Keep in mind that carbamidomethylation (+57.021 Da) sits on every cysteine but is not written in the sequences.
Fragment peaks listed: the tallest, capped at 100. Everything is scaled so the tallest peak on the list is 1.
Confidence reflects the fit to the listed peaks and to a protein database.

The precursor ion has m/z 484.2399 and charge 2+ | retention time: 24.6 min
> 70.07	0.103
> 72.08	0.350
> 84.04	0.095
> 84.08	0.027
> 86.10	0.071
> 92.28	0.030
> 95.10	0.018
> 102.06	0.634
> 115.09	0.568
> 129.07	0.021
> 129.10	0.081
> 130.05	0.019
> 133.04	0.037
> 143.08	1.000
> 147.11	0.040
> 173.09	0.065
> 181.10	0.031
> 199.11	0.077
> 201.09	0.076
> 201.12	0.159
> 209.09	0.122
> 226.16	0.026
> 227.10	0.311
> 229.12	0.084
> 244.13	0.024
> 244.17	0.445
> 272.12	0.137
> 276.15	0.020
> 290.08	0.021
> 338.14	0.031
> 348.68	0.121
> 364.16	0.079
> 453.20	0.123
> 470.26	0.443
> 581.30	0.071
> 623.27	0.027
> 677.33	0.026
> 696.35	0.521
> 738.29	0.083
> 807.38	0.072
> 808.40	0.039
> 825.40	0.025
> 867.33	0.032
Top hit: AAEPEPEPK, probability 0.99
Theoretical neutral mass: 966.4658 Da
Precursor error: -0.6 ppm
Cleavages seen: 5 of 8
From protein: Uncharacterized protein (THAPSDRAFT_4888, B8C0K9)
Location: 152-160
Ions assigned:
b2 143.08
imm. E 102.06
a2 115.09
y6 696.35
y2 244.17
y4 470.26
int EP 227.10
b3 272.12
int EPEP 453.20
int EP-H2O 209.09
y6(2+) 348.68
imm. P 70.07
imm. E-H2O 84.04
y1-H2O 129.10
int EP-CO 199.11
int AE 201.09
y7-H2O 807.38
y5-H2O 581.30
int AE-CO 173.09
y1 147.11
imm. K-NH3 84.08
y2-H2O 226.16
y7 825.40
a3 244.13
Apparently also in the isolation window: VEDCVGCK [z=2] - b2 229.12, y3 364.16, y5 623.27, y6 738.29, y7 867.33

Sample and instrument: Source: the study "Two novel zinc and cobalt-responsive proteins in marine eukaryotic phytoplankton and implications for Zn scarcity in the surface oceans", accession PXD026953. Sample details: organism: Thalassiosira pseudonana; strain: CCMP1335; material: whole cells; treatment: zinc added (no cobalt); time: log phase; medium: EDTA-buffered trace metal seawater medium. Proteins were subjected to digestion with trypsin. The mass spectrometer was Q Exactive.